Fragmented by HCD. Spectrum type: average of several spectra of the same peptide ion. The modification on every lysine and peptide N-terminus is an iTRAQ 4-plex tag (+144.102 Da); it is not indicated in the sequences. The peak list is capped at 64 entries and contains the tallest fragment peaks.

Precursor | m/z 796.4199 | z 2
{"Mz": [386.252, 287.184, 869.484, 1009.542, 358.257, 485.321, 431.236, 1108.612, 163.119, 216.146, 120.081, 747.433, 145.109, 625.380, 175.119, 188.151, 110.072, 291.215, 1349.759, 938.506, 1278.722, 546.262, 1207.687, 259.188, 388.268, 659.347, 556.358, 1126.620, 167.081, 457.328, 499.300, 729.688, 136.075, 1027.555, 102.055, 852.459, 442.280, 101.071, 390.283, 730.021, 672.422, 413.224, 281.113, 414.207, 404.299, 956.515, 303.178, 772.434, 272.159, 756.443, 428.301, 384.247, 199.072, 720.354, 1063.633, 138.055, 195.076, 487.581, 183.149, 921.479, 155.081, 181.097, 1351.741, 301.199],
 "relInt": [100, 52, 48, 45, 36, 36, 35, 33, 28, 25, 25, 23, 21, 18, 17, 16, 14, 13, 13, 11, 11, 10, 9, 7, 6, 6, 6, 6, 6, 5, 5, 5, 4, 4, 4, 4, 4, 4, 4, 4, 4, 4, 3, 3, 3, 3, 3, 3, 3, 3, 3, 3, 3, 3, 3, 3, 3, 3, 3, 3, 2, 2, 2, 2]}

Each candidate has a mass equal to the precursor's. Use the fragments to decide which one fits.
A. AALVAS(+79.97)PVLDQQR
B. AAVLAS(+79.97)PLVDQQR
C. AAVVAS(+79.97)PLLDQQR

AAVVAS(+79.97)PLLDQQR, choice C. A count of matched b and y ions gives 7 for A, 7 for B and 12 for C.

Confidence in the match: secure, 99%
Annotated peaks: 386.252 -> b3+ | 287.184 -> b2+ | 869.484 -> y7+ | 1009.542 -> y9-H3PO4+ | 358.257 -> a3+ | 485.321 -> b4+ | 431.236 -> y3+ | 1108.612 -> y10-H3PO4+ | 216.146 -> b1+ | 747.433 -> parent-H3PO4++ | 145.109 -> tag ion | 625.380 -> b6-H3PO4+ | 175.119 -> y1+ | 188.151 -> a1+ | 938.506 -> y8-H3PO4+ | 1278.722 -> y12-H3PO4+ | 546.262 -> y4+ | 1207.687 -> y11-H3PO4+ | 259.188 -> a2+ | 659.347 -> y5+ | 556.358 -> b5+ | 457.328 -> a4+ | 852.459 -> y7-NH3+ | 101.071 -> imm(Q) | 413.224 -> y3-H2O+ | 414.207 -> y3-NH3+ | 303.178 -> y2+ | 772.434 -> y6+ | 1063.633 -> b10-H3PO4+